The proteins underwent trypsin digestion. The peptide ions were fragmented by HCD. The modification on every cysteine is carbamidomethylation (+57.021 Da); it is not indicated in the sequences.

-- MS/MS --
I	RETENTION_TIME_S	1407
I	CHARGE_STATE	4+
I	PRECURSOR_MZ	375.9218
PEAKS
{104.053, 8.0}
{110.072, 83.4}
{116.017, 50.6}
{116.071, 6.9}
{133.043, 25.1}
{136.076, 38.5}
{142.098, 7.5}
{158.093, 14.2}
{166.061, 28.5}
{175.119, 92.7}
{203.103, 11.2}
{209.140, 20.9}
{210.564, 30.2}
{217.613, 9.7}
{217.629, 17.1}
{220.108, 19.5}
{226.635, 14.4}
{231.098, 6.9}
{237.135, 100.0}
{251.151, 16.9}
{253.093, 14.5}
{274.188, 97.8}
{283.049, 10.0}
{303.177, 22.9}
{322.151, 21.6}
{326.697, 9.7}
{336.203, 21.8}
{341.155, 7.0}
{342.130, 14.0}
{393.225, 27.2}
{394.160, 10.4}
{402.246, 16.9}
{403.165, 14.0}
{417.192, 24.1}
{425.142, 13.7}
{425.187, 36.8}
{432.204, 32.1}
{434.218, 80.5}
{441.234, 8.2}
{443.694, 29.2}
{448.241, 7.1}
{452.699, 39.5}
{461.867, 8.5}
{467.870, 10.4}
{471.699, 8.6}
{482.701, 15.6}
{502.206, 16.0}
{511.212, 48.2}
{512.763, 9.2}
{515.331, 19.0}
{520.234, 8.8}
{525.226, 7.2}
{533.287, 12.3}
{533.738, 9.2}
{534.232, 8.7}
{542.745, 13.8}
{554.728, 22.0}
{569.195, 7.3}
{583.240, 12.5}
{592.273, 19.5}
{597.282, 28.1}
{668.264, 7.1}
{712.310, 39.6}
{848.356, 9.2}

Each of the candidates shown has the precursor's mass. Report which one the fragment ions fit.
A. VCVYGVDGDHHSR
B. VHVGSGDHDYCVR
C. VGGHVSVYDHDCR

Answer: B, VHVGSGDHDYCVR. Series b and y, matched ions: 2 for A, 17 for B and 3 for C.

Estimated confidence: 99%
Peaks accounted for:
ion	m/z
y1	175.119
y2	274.188
y3	434.218
y3^2	217.613
y4	597.282
y5	712.310
y6^2	425.187
y7^2	482.701
y8^2	511.212
y9^2	554.728
y10^2	583.240
y12^3	467.870
b2	237.135
b3	336.203
b4	393.225
b9^2	452.699
b10^2	534.232
y1-NH3	158.093
y3-NH3	417.192
y8-H2O^2	502.206
b9-H2O^2	443.694
b10-H2O^2	525.226
a2	209.140
int. DH	253.093
int. GDHD	425.142
H immonium	110.072
C(cam) immonium	133.043
Y immonium	136.076